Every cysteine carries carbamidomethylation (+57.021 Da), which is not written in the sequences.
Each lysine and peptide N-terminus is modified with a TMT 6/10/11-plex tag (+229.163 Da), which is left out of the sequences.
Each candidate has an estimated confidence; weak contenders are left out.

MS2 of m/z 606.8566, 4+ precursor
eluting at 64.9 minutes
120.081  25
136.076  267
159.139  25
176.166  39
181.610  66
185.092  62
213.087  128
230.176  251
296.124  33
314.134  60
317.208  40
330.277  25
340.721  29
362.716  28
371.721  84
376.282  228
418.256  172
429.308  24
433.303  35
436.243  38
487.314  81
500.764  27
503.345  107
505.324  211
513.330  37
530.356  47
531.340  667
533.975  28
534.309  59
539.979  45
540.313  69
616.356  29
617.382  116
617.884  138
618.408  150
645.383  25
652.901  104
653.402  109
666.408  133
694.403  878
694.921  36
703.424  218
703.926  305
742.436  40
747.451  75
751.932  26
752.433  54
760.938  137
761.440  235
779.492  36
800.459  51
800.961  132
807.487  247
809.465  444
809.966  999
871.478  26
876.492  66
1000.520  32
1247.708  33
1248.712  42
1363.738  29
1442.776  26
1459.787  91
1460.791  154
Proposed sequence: STLYLPDTAKEELEK [99%]
PTMs: only the fixed ones; Elemental formula: C101[13C]12H185N20[15N]3O34; Precursor error: +8.4 ppm; Backbone bonds with an ion: 14 of 14; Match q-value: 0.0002; Protein: Galactofuranose-binding protein YtfQ (ytfQ, P39325); Protein positions: 298-312; Species: Escherichia coli; Precursor neutral mass: 2423.397 Da
Ion assignments:
  136.076 imm. Y
  185.092 internal PD-CO
  213.087 internal PD
  317.208 b1
  376.282 y1
  418.256 b2
  429.308 internal AK
  487.314 y2-H2O
  503.345 a3
  505.324 y2
  513.330 b3-H2O
  530.356 internal TAK
  531.340 b3
  539.979 y10^3
  540.313 y10^3 M+1
  616.356 internal KEE
  617.382 y6^2
  617.884 y6^2 M+1
  618.408 y3
  645.383 internal DTAK
  652.901 y7^2
  653.402 y7^2 M+1
  666.408 a4
  694.403 b4
  703.424 y8^2
  703.926 y8^2 M+1
  742.436 internal PDTAK
  747.451 y4
  751.932 y9-H2O^2
  760.938 y9^2
  761.440 y9^2 M+1
  779.492 a5
  800.459 y10-H2O^2
  807.487 b5
  809.465 y10^2
  871.478 internal PDTAKE
  876.492 y5

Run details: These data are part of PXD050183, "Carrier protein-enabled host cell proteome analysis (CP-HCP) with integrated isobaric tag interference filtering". Sampled organism(s): Escherichia coli. Experimental condition: strain: DH5-alpha; material: cell lysate digest; medium: LB broth. Enzyme: trypsin. Spectra were acquired by HCD fragmentation; the instrument was Orbitrap Fusion.